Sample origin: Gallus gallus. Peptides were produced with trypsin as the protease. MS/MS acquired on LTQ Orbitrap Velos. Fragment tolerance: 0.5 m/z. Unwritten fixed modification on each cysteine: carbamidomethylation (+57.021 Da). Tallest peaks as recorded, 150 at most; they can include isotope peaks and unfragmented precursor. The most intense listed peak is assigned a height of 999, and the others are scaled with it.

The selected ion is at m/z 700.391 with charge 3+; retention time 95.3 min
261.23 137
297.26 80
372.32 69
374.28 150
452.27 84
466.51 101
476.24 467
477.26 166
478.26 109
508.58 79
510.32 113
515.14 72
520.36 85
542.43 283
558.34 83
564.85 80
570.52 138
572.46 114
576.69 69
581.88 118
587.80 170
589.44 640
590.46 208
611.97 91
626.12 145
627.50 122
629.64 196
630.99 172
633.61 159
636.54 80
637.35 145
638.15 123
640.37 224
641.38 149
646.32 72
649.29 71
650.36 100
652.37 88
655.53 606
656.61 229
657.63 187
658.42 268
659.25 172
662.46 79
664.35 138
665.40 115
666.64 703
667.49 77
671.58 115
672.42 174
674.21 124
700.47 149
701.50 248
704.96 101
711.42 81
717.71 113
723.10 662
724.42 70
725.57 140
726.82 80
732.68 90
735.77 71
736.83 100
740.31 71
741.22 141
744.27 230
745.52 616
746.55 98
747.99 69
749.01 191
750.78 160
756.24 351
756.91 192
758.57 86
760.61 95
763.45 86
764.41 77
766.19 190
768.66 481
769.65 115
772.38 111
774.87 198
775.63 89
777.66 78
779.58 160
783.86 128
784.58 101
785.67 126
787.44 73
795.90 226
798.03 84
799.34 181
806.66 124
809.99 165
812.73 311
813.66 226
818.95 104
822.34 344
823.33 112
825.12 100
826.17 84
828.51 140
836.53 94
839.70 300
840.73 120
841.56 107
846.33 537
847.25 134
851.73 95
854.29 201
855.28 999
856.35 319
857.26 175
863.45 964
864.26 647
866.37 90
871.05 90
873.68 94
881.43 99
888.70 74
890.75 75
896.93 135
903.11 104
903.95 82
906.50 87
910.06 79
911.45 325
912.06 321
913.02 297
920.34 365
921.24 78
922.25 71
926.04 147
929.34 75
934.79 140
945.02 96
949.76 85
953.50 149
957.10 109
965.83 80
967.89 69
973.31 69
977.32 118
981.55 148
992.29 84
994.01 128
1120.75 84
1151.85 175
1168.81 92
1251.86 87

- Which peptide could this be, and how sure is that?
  {"IFIPAILATNNWGVLSQNK": 0.99}

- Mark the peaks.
  863.45 (y16 2+) | 666.64 (y12 2+) | 723.10 (y13 2+) | 589.44 (y5) | 745.52 (y7) | 655.53 (b6) | 768.66 (b7) | 476.24 (y4) | 920.34 (y17 2+ or b17 2+) | 756.24 (b14 2+) | 812.73 (b15 2+) | 839.70 (b8) | 542.43 (b5) | 656.61 (b6 isotope) | 590.46 (y5 isotope) | 630.99 (y11 2+) | 477.26 (y4 isotope) | 779.58 (y14 2+) | 374.28 (b3) | 261.23 (y2 or b2) | 840.73 (b8 isotope) | 977.32 (b18 2+) | 769.65 (b7 isotope) | 746.55 (y7 isotope) | 1168.81 (b11) | 372.32 (y3-NH3)

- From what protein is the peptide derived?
  Dynein axonemal heavy chain 8 (DNAH8, A0A8V0ZII5), residues 273 to 291.